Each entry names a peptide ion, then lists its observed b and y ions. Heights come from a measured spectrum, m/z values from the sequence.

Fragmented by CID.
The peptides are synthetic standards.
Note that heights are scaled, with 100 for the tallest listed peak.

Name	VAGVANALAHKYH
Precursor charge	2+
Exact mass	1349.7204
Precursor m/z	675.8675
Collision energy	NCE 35
         m/z     height %        label
======================================
     228.134            9           b3
     319.140           20           y2
     327.203           10           b4
     398.240            6           b5
     447.235           26           y3
     477.251            6         y8^2
     512.283            3           b6
     512.770           10         y9^2
     516.801            4        b11^2
     562.304           12        y10^2
     583.320          100           b7
     584.294           49           y4
     590.815           48        y11^2
     598.333           22        b12^2
     626.333           20        y12^2
     655.331           32           y5
     696.404            4           b8
     767.441            9           b9
     768.415           32           y6
     839.452           18           y7
     904.500           56          b10
     953.495           27           y8
    1024.532           44           y9
    1032.595           48          b11
    1123.601            6          y10
    1180.622            5          y11
    1195.658           52          b12
    1251.659            1          y12

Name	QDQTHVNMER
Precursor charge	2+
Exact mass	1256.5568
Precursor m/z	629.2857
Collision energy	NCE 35
         m/z     height %        label
======================================
     244.093            4           b2
     304.162           12           y2
     324.660            4         y5^2
     355.167            9         b6^2
     372.151            4           b3
     393.190           18         y6^2
     412.188            4         b7^2
     435.202           14           y3
     443.714           12         y7^2
     473.199           10           b4
     507.743           82         y8^2
     542.230           14         b9^2
     549.245          100           y4
     565.256           57         y9^2
     610.258           20           b5
     648.313           62           y5
     709.326           38           b6
     785.372           48           y6
     823.369            5           b7
     886.420           38           y7
     954.410           11           b8
    1014.479           23           y8
    1083.452           15           b9
    1129.505            5           y9

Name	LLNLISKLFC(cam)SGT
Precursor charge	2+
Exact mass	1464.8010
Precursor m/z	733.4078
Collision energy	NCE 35
         m/z     height %        label
======================================
     227.175            2           b2
     264.119            3           y3
     341.218           19           b3
     424.150           43           y4
     454.302           32           b4
     521.837            1         b9^2
     563.302            1        y10^2
     567.386           38           b5
     571.218           33           y5
     620.324            6        y11^2
     645.368            8        b11^2
     654.419           13           b6
     673.879           19        b12^2
     676.866            2        y12^2
     684.302           18           y6
     782.513           16           b7
     812.397           24           y7
     895.598           54           b8
     899.429           83           y8
    1012.513           36           y9
    1042.666          100           b9
    1125.597            6          y10
    1202.697           40          b10
    1239.640            9          y11
    1289.729            3          b11
    1346.750            1          b12

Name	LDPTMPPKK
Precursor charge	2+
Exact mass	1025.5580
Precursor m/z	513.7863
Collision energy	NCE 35
         m/z     height %        label
======================================
     147.113            1           y1
     229.118            3           b2
     235.160            1         y4^2
     275.208            1           y2
     326.171            1           b3
     351.204            1         y6^2
     372.261            1           y3
     399.731          100         y7^2
     427.219            1           b4
     440.733            2         b8^2
     457.244            4         y8^2
     469.313           10           y4
     558.259            4           b5
     600.354            2           y5
     655.312            1           b6
     701.401            2           y6
     752.365            1           b7
     798.454           13           y7
     880.460            7           b8
     913.481            1           y8

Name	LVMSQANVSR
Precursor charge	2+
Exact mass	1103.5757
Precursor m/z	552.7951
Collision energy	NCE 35
         m/z     height %        label
======================================
     175.119            1           y1
     213.160           17           b2
     262.151            8           y2
     337.683            2         y6^2
     344.200            4           b3
     361.219            4           y3
     381.199            1         y7^2
     431.232            6           b4
     446.719          100         y8^2
     475.262           11           y4
     496.253            6         y9^2
     546.299           26           y5
     559.291            2           b5
     630.328            4           b6
     674.358           24           y6
     744.371            3           b7
     761.390           38           y7
     843.439            6           b8
     892.431           62           y8
     930.471            1           b9
     991.499            1           y9

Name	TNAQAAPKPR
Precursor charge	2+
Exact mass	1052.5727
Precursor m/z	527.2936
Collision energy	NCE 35
         m/z     height %        label
======================================
     175.119            6           y1
     216.098           11           b2
     272.172           16           y2
     284.682            2         y5^2
     287.135           10           b3
     384.230            4         y7^2
     391.711            4         b8^2
     400.267            2           y3
     415.194           18           b4
     419.748           24         y8^2
     476.770            5         y9^2
     486.231           11           b5
     497.319           37           y4
     557.268            6           b6
     568.357           24           y5
     639.394          100           y6
     654.321            2           b7
     767.452           10           y7
     782.416            1           b8
     838.489            9           y8
     879.468            6           b9

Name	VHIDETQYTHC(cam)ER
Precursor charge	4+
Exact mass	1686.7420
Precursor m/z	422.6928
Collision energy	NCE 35
         m/z     height %        label
======================================
     175.119            2           y1
     201.089            2         y4^3
     232.600            3         y3^2
     234.771            1         y5^3
     237.135            9           b2
     289.126            3         y6^3
     297.648            7         b5^2
     301.129            7         y4^2
     304.162            1           y2
     331.812            8         y7^3
     348.172           25         b6^2
     350.219            3           b3
     351.653           15         y5^2
     365.494           11         y8^3
     408.509            2         y9^3
     408.860            2        b10^3
     412.201           24         b7^2
     433.185          100         y6^2
     446.851            2        y10^3
     462.203            1        b11^3
     464.192            6           y3
     465.246            6           b4
     484.546            3        y11^3
     493.733            5         b8^2
     497.214           88         y7^2
     505.217            1        b12^3
     530.232            1        y12^3
     547.738           13         y8^2
     594.288           17           b5
     601.251            3           y4
     612.259            1         y9^2
     695.336            4           b6
     702.299            1           y5
     726.315            1        y11^2
     757.322            1        b12^2
     823.394            1           b7
     865.362            1           y6
     993.421            1           y7

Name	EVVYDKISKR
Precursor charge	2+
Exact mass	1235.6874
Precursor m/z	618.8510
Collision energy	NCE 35
         m/z     height %        label
======================================
     175.119            3           y1
     229.118           11           b2
     303.214            3           y2
     316.216            7         y5^2
     328.187            7           b3
     373.730            6         y6^2
     390.246           28           y3
     424.232            1         b7^2
     455.261           31         y7^2
     491.250            2           b4
     503.330           31           y4
     504.795          100         y8^2
     531.795            1         b9^2
     554.330           28         y9^2
     606.277            4           b5
     631.425           58           y5
     734.372            3           b6
     746.452           47           y6
     847.456            9           b7
     909.515           63           y7
     934.488            3           b8
    1008.584           26           y8
    1062.583           11           b9
    1107.652            1           y9

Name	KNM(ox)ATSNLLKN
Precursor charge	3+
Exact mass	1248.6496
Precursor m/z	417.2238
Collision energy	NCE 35
         m/z     height %        label
======================================
     122.076            1         b2^2
     131.081            1         y2^2
     133.061            7           y1
     187.624            1         y3^2
     195.594            1         b3^2
     231.112            1         b4^2
     243.145            1           b2
     244.166            7         y4^2
     261.156           20           y2
     281.636           16         b5^2
     301.187           12         y5^2
     325.152            3         b6^2
     344.703            8         y6^2
     374.240          100           y3
     382.174           11         b7^2
     390.181            6           b3
     395.227            4         y7^2
     430.745           15         y8^2
     438.716           65         b8^2
     461.218            4           b4
     487.324           25           y4
     495.258           35         b9^2
     504.263            1         y9^2
     559.305           36        b10^2
     561.285            2        y10^2
     562.265           10           b5
     601.367           12           y5
     649.297            6           b6
     688.399            7           y6
     763.340            8           b7
     789.446            1           y7
     860.484            1           y8
     876.424            2           b8
     989.508            7           b9

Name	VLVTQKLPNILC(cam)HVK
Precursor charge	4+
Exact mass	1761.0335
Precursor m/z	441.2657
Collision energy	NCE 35
         m/z     height %        label
======================================
     128.418            1         y3^3
     147.113            2           y1
     192.124            1         y3^2
     213.160           38           b2
     219.456            5         y5^3
     246.181            2           y2
     257.151            1         y6^3
     272.139            2         y4^2
     295.165            2         y7^3
     312.228            7           b3
     327.516            5         y8^3
     328.681           12         y5^2
     335.218            2         b6^2
     365.211            5         y9^3
     383.240            5           y3
     385.223            6         y6^2
     391.760            6         b7^2
     407.909            3        y10^3
     413.276           16           b4
     442.245            1         y7^2
     450.596            3        y11^3
     484.278           63        y12^3
     490.771           34         y8^2
     497.308            7         b9^2
     506.294            4        b13^3
     539.317            6        b14^3
     541.334            5           b5
     543.271           22           y4
     547.313           12         y9^2
     553.850           18        b10^2
     554.996          100        y14^3
     610.392            4        b11^2
     611.360           12        y10^2
     656.355           13           y5
     669.429            3           b6
     675.390           24        y11^2
     690.408            1        b12^2
     725.914           39        y12^2
     758.937            1        b13^2
     769.439            2           y6
     775.448            2        y13^2
     782.513            3           b7
     808.471            1        b14^2
     831.990            1        y14^2
     879.566            1           b8
     883.482            1           y7
     980.535            1           y8
     993.609            1           b9
    1093.619            1           y9
    1106.693            1          b10
    1221.714            1          y10

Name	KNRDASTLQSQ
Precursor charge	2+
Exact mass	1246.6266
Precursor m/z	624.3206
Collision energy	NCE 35
         m/z     height %        label
======================================
     234.108            3           y2
     243.145            5           b2
     293.159            2         b5^2
     362.167            2           y3
     387.199            2         b7^2
     399.246            2           b3
     475.251            5           y4
     503.252            9         y9^2
     514.273            5           b4
     551.286           66        b10^2
     560.273          100        y10^2
     576.299           16           y5
     585.310            9           b5
     663.331            1           y6
     672.342           14           b6
     734.368            6           y7
     773.390            5           b7
     849.395            2           y8
     886.474            3           b8
    1005.496           15           y9
    1014.533            2           b9
    1101.565           45          b10
    1119.539            5          y10

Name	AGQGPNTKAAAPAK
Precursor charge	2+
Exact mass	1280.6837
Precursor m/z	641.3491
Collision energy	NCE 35
         m/z     height %        label
======================================
     218.150            5           y2
     257.124            1           b3
     314.146            2           b4
     315.203           87           y3
     377.696            3         b8^2
     386.240           22           y4
     411.199            4           b5
     448.733            1        b10^2
     457.277           11           y5
     484.780           11        y10^2
     513.291           27        y11^2
     525.242            5           b6
     528.314            6           y6
     532.778            4        b12^2
     568.296           13        b13^2
     605.831           19        y13^2
     626.289           12           b7
     656.409           14           y7
     754.384            4           b8
     757.457           10           y8
     825.421           12           b9
     871.500            4           y9
     896.458           24          b10
     967.496          100          b11
     968.552           67          y10
    1025.574           14          y11
    1135.585           13          b13
    1153.632            4          y12